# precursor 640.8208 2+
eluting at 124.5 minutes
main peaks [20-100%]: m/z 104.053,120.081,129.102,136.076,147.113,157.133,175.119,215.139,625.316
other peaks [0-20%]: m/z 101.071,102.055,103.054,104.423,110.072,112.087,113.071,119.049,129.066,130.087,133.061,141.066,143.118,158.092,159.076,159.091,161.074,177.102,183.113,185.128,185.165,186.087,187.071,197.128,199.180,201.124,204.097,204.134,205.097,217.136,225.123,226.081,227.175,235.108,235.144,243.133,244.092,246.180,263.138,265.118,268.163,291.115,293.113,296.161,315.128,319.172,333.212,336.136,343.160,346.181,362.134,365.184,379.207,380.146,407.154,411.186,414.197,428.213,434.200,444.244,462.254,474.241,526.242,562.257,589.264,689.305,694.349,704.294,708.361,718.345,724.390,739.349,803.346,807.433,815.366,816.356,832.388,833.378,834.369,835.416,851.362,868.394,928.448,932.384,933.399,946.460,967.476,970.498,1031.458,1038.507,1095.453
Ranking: {"ELADQVYESVK": "99%"}
Modified residues: none; Elemental formula: C56H89N13O21; Calculated mass: 1279.6296 Da; Bonds covered: 8 of 10; Species: Bordetella bronchiseptica; Observed mass: 1279.627 Da; Stretches of unproven order: E1-L2, D4-Q5
Ions assigned:
  101.071 imm Q
  102.055 a1
  129.102 y1-H2O
  130.087 y1-NH3
  136.076 imm Y
  147.113 y1
  215.139 a2
  225.123 b2-H2O
  243.133 b2
  246.180 y2
  296.161 b3-H2O
  315.128 internal-ADQ
  333.212 y3
  343.160 internal-DQV
  362.134 internal-YES-H2O
  380.146 internal-YES
  411.186 b4-H2O
  414.197 internal-ADQV
  428.213 internal-LADQ
  444.244 y4-H2O
  462.254 y4
  625.316 y5
  724.390 y6
  835.416 y7-NH3
  967.476 y8
  1038.507 y9

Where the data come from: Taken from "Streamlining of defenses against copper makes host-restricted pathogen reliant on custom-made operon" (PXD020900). Organism: Bordetella bronchiseptica. Conditions of this sample: material: cells; medium: Stainer-Scholte medium. The proteins were cleaved with trypsin. Instrument | Q Exactive.